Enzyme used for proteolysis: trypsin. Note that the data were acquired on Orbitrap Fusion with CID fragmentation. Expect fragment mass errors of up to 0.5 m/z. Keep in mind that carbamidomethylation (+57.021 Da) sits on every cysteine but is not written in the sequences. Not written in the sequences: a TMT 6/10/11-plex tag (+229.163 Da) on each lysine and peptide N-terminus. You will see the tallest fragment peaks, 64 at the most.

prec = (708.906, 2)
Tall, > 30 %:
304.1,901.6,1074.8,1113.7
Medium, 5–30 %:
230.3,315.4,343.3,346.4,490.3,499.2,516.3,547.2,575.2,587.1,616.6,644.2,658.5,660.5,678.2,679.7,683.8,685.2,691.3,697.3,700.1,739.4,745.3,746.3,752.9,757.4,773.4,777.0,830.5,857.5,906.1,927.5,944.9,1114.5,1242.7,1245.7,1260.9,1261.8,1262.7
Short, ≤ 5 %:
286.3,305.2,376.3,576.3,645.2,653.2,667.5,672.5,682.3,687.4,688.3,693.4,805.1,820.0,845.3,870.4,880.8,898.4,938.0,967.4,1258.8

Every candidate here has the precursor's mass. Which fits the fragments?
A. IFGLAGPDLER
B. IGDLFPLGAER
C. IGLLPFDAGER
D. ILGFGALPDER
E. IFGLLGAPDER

It is E, IFGLLGAPDER. Matched b and y ion counts: 12 for A, 5 for B, 7 for C, 11 for D and 17 for E.

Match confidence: 99%
Ion assignments: b9 1113.7; y2 304.1; b7 901.6; y10 1074.8; b5 773.4; b4 660.5; precursor-H2O 2+ 700.1; b6 830.5; y6 644.2; b1 343.3; y9 927.5; y7 757.4; b9 isotope 1114.5; b10 1242.7; b2 490.3; b3 547.2; y4 516.3; a1 315.4; y7-H2O 739.4; y4-NH3 499.2; y6 isotope 645.2; y8 870.4